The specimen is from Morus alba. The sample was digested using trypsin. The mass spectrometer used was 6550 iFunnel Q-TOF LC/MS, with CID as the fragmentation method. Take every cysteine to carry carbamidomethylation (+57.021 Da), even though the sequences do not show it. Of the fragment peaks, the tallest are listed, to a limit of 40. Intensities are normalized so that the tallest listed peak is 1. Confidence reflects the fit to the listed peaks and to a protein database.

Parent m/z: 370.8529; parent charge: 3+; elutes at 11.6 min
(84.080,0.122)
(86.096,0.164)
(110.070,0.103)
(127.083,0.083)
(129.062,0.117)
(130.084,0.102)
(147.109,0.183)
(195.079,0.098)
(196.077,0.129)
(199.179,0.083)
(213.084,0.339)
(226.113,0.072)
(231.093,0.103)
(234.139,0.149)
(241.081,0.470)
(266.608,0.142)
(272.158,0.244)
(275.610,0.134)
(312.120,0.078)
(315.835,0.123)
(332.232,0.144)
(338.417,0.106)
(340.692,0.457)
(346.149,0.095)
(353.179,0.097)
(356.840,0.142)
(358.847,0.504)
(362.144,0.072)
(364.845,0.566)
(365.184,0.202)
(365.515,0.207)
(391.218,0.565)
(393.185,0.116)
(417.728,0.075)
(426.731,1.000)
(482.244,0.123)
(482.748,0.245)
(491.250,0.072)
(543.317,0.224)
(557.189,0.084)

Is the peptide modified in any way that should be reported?
No, there is none to report.

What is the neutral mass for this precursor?
1109.537 Da, from (m/z − 1.00728) × 3.

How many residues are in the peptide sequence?
Number of residues: 10.

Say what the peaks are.
543.317 (y(5)), 272.158 (y(5)^2), 340.692 (y(6)^2), 391.218 (y(7)^2), 426.731 (y(8)^2), 491.250 (y(9)^2), 130.084 (y(1)-17), 417.728 (y(8)-18^2), 482.244 (y(9)-18^2), 482.748 (y(9)-17^2), 241.081 (b(2)-18), 312.120 (b(3)-18), 231.093 (a(2)), 364.845 (prec-18^3), 365.184 (prec-17^3), 84.080 (imm K-17), 86.096 (imm L/I), 110.070 (imm H), 365.515 (prec-17^3 iso1)

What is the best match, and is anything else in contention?
EEATHPDALK
Certainty: almost certain